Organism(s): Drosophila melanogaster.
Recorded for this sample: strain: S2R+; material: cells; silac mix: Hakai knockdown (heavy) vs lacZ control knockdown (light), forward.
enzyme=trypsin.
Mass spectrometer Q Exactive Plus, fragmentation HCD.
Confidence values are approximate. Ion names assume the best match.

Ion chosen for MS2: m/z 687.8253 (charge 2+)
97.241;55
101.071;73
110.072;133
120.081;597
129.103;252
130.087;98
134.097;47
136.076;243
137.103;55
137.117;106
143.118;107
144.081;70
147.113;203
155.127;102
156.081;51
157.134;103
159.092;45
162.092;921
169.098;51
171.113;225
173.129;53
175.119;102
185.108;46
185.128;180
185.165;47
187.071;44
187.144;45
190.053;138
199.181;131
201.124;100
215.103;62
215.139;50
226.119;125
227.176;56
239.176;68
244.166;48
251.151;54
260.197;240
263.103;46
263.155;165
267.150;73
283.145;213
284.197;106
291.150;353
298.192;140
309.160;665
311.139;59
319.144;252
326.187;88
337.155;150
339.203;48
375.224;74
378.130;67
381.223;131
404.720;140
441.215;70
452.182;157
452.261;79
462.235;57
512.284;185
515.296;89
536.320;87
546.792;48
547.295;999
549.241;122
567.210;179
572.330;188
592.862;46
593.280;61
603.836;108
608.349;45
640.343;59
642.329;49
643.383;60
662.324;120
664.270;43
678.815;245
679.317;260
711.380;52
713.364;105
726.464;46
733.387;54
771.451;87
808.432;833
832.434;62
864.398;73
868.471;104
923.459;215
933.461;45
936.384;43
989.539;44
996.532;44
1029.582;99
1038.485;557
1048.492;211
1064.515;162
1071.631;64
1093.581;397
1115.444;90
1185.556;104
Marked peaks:
147.113	y1 +K
260.197	y2 +L
375.224	y3 +D
512.284	y4 +H
640.343	y5 +Q
711.380	y6 +A
808.432	y7 +P
404.720	y7 2+
923.459	y8 +D
462.235	y8 2+
1038.485	y9 +D
1185.556	y10 +F
593.280	y10 2+
337.155	b2 +(ac)-FF
452.182	b3 +D
567.210	b4 +D
1115.444	b9
129.103	y1-H2O
130.087	y1-NH3
319.144	b2-H2O
162.092	a1
309.160	a2
678.815	precursor-H2O 2+
169.098	PA internal
263.103	FD internal
378.130	FDD internal
549.241	PAQHD internal
662.324	PAQHDL internal
101.071	Q immonium
110.072	H immonium
120.081	F immonium
679.317	precursor-H2O 2+ 13C
Assignment: (ac)-FFDDPAQHDLK (80%)